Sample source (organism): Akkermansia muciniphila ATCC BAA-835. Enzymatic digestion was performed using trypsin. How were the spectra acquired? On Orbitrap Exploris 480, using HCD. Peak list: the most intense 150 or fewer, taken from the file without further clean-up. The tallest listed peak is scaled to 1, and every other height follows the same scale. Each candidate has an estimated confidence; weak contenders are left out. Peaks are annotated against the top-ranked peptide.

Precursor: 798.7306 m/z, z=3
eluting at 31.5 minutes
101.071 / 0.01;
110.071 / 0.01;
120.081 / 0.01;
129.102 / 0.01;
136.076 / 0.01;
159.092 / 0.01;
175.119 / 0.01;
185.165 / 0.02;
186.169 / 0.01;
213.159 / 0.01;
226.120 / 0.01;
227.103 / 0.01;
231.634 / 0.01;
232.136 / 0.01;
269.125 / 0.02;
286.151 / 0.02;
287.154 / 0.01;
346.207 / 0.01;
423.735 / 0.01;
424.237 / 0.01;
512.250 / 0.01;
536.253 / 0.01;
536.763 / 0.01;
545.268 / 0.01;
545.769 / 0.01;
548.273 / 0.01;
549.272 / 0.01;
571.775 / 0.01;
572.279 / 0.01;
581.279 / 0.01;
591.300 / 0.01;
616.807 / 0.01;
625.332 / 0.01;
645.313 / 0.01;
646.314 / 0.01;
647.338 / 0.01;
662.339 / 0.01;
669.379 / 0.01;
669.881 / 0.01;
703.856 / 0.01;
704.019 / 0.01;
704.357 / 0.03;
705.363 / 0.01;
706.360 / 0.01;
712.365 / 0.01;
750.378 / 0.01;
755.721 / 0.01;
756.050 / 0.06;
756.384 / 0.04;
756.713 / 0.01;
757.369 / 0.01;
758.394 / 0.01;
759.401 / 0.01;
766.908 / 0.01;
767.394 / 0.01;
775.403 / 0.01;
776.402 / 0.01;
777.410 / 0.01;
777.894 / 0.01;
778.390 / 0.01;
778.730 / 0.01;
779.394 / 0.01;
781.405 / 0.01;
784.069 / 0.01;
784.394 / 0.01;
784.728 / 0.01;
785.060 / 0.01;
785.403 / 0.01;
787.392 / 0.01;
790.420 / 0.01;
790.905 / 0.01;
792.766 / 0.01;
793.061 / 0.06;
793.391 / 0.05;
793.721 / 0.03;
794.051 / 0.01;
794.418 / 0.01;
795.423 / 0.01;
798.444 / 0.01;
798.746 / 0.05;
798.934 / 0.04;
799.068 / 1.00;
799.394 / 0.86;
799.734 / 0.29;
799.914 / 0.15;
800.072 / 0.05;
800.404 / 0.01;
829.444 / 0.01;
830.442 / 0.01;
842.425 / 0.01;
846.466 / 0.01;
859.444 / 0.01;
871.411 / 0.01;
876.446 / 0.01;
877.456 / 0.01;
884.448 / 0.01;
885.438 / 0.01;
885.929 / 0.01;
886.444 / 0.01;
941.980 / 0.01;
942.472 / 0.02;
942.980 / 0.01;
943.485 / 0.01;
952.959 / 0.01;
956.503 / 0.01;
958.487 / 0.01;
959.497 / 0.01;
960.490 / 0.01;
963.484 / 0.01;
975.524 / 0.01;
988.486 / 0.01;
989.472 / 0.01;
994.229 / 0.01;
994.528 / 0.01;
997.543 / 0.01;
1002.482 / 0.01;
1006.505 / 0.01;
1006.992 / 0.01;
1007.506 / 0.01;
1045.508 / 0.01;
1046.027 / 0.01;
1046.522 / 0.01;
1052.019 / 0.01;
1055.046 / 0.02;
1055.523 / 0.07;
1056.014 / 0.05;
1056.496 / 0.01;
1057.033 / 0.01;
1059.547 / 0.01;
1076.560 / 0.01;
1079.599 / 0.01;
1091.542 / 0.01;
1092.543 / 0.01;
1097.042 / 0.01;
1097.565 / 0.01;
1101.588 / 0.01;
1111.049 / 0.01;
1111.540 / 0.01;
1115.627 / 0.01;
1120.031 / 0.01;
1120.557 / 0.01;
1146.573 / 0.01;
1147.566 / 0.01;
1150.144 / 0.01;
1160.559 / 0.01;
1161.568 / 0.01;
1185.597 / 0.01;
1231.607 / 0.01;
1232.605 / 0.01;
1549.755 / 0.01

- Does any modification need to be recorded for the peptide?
  No.

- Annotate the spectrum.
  {"175.119": "y1 +R", "231.634": "y3^2 +RM", "591.300": "y4 +E", "662.339": "y5 +A", "846.466": "y7 +AL", "423.735": "y7^2", "975.524": "y8 +E", "1076.560": "y9 +T", "703.856": "y13^2", "885.438": "y16^2 +SFE", "941.980": "y17^2 +L", "1006.505": "y18^2 +E", "755.721": "y20^3 +RP", "286.151": "b2 +ER", "512.250": "b4 +PE", "625.332": "b5 +L", "712.365": "b6 +S", "859.444": "b7 +F", "988.486": "b8 +E", "545.268": "b9^2 +T", "1160.559": "b10 +A", "1231.607": "b11 +A", "645.313": "y5-NH3", "758.394": "y6-NH3", "829.444": "y7-NH3", "958.487": "y8-NH3", "1059.547": "y9-NH3", "1146.573": "y10-NH3", "1046.027": "y19-H2O^2", "269.125": "b2-NH3", "842.425": "b7-NH3", "536.253": "b9-H2O^2", "536.763": "b9-NH3^2", "571.775": "b10-H2O^2", "572.279": "b10-NH3^2", "960.490": "a8", "793.061": "precursor-NH3^3", "120.081": "imm F", "232.136": "y3^2+i", "287.154": "b2+i", "424.237": "y7^2+i", "545.769": "b9^2+i", "646.314": "y5-NH3+i", "759.401": "y6-NH3+i", "793.391": "precursor-NH3^3+i", "793.721": "precursor-NH3^3+2i", "794.051": "precursor-NH3^3+3i", "830.442": "y7-NH3+i", "959.497": "y8-NH3+i", "1046.522": "y19-H2O^2+i", "1147.566": "y10-NH3+i", "1161.568": "b10+i", "1232.605": "b11+i"}

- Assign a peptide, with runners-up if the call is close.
  - ERPELSFETAASTEALAERMR [0.99]